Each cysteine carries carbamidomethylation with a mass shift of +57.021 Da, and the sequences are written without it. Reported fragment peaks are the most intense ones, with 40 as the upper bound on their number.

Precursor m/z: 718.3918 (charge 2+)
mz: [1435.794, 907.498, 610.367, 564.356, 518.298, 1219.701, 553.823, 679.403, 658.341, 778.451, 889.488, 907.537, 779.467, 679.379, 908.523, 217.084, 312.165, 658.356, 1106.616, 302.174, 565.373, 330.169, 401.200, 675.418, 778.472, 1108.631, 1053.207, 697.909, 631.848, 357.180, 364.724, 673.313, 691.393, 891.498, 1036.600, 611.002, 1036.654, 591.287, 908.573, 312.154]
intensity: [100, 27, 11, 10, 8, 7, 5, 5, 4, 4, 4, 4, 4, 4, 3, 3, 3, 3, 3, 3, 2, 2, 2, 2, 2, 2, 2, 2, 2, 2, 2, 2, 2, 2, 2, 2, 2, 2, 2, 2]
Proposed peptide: SELAKEVDYLIR (99%)
Modifications: none
Calculated monoisotopic mass: 1434.7718 Da
Share of listed intensity explained: 78%
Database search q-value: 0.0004
Observed mass: 1434.769 Da
Termini: one end was not made by the enzyme
Order taken from the database: S1-E2, Y9-R12
Assigned peaks: y4 at 564.356, y5 +D at 679.379, y6 +V at 778.451, y7 +E at 907.498, y8 2+ +K at 518.298, y9 +A at 1106.616, y9 2+ at 553.823, y10 +L at 1219.701, y10 2+ at 610.367, b2 +SE at 217.084, b3 +L at 330.169, b4 +A at 401.200, b6 +KE at 658.341, y7-H2O at 889.488, b3-H2O at 312.154, a3 at 302.174, p at 1435.794

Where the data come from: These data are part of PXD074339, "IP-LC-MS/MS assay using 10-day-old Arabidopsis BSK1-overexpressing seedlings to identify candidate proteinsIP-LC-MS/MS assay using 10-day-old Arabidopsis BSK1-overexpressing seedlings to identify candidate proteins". Sample species: Arabidopsis thaliana. The study seeks proteins that interact with the kinase BSK1 in Arabidopsis. Experimental condition: material: seedlings; time: 10 days; extract: anti-GFP immunoprecipitation. The digest was prepared with trypsin. The spectra come from timsTOF Pro, and fragmentation was by CID.